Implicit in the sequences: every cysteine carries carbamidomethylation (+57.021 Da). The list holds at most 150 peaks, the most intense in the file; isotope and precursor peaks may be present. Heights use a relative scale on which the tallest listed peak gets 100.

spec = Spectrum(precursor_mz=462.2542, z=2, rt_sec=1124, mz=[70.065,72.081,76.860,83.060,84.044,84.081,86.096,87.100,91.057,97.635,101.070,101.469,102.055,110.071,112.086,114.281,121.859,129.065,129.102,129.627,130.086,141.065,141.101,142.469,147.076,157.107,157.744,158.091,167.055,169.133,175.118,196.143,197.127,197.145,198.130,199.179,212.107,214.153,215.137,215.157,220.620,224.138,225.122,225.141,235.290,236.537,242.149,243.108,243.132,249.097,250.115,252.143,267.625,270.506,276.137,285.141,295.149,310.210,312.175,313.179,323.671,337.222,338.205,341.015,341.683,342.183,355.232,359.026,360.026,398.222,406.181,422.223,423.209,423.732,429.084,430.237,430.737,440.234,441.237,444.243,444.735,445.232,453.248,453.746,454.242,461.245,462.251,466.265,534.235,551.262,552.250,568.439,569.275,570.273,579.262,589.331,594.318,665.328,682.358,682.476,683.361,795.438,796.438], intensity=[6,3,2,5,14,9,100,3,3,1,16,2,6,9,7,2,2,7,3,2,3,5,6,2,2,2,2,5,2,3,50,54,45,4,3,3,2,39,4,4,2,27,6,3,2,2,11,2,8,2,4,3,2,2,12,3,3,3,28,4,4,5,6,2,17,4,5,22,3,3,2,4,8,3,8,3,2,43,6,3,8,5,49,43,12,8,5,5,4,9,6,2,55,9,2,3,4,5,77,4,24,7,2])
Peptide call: QLLEQHR
Match probability: 99%
PTMs: none
Formula: C39H66N14O12
Protein: Multifunctional protein CAD (CAD, P27708)
Location: 848-854
Measured neutral mass: 922.494 Da
Residues the ladder does not order: none
Annotation:
  86.096 immonium L/I
  682.358 y5
  569.275 y4
  175.118 y1
  453.248 prec-H2O^2
  453.746 prec-H2O^2 M+1
  440.234 y3
  214.153 a2
  312.175 y2
  224.138 b2-H2O
  683.361 y5 M+1
  341.683 y5^2
  101.070 a1
  84.044 immonium E-H2O
  276.137 y4-H2O^2
  242.149 b2
  551.262 y4-H2O
  570.273 y4 M+1
  110.071 immonium H
  423.209 y3-NH3
  243.132 internal-LE
  112.086 immonium R-NH3
  795.438 y6
  441.237 y3 M+1
  338.205 b3-NH3
  552.250 y4-NH3
  225.122 b2-NH3
  102.055 immonium E
  462.251 prec^2
  158.091 y1-NH3
  355.232 b3
  665.328 y5-NH3
  466.265 b4-H2O
  337.222 b3-H2O
  342.183 y5^2 M+1
  215.157 a2 M+1
  313.179 y2 M+1
  215.137 internal-LE-CO
  594.318 b5-H2O
  422.223 y3-H2O
  87.100 immonium L/I M+1
  285.141 y4^2
  295.149 y2-NH3
  225.141 b2-H2O M+1
  398.222 y6^2
  796.438 y6 M+1
  157.107 y1-H2O

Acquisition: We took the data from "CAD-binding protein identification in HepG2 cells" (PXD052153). Sample source (organism): Homo sapiens. Sample conditions: strain: HepG2; material: cell lysate; genotype: stable expression of FLAG-tagged CAD; treatment: pull-down with bait FLAG-CAD; extract: anti-FLAG M2 affinity purification, on-bead tryptic digest. Digestion enzyme: trypsin. Data were collected with HCD fragmentation on Q Exactive.